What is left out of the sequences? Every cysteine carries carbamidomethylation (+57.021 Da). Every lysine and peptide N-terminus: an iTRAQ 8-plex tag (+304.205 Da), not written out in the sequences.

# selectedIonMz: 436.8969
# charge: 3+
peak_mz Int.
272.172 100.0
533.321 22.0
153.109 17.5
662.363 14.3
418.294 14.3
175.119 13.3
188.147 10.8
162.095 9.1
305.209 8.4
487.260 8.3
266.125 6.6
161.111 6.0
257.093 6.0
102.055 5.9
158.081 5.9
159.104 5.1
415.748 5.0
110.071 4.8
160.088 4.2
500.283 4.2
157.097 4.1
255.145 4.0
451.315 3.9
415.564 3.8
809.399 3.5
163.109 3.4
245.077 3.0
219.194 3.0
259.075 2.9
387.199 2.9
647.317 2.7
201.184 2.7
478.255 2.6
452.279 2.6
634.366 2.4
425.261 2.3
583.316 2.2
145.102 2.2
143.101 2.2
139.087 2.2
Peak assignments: 175.119 y1, 272.172 y2, 387.199 y3, 500.283 y4, 647.317 y5, 418.294 b1, 533.321 b2, 662.363 b3, 809.399 b4, 255.145 y2-17, 583.316 y5-64, 634.366 a3, 415.564 precursor-64^3+, 245.077 internal DE, 102.055 imm E
Shortlist:
#1 LDEM[Oxidation]IDPR, confident
Calculated monoisotopic mass: 1307.6698 Da
Intensity explained: 60%
From protein: Adenylosuccinate lyase (PHATRDRAFT_18087, B7FS29)
Location: 453-460
Taxon: Phaeodactylum tricornutum
Precursor neutral mass: 1307.669 Da

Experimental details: The analysed material came from Phaeodactylum tricornutum. The sample: material: cells. The digesting enzyme was trypsin. Measured on LTQ Orbitrap Velos.